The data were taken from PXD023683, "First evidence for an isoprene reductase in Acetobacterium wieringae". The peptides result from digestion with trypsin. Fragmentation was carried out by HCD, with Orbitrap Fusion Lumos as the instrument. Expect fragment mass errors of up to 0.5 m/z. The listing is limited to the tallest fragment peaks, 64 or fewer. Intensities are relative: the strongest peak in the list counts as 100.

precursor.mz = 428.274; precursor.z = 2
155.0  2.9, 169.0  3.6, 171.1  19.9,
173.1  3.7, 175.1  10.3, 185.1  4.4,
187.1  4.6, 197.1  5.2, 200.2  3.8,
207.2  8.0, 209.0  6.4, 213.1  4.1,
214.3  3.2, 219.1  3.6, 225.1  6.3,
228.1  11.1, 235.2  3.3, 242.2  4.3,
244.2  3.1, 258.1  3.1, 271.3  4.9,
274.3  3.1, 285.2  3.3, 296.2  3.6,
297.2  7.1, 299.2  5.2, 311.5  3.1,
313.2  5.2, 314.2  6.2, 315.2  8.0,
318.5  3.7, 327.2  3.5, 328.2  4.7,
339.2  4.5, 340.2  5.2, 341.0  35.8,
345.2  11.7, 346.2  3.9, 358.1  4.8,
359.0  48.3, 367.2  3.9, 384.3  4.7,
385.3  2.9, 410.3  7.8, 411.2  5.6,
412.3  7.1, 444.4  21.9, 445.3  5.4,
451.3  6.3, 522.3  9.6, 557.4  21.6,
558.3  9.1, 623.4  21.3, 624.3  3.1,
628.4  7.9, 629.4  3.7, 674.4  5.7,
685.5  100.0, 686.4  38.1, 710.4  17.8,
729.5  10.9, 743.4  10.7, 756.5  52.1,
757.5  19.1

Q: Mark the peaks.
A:
ion	m/z
y1	175.1
y2	274.3
y3	345.2
y4	444.4
y5	557.4
y6	628.4
y7	685.5
y8	756.5
b2	171.1
b3	228.1
b4	299.2
b5	412.3
y3-H2O	327.2
y3-NH3	328.2
a3	200.2
a5	384.3
y4 M+1	445.3
y5 M+1	558.3
y6 M+1	629.4
y7 M+1	686.4
y8 M+1	757.5

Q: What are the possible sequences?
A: VAGALVAVR
P(correct): 99%

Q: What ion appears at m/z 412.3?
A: Identity of m/z 412.3: b5 - the first 5 residues (VAGAL), charge 1+.

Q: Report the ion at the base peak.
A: What appears at m/z 685.5 is y7, namely the last 7 residues (GALVAVR), charge 1+.

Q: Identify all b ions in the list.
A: b2, b3, b4 and b5.

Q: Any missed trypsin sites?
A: Missed sites: 0.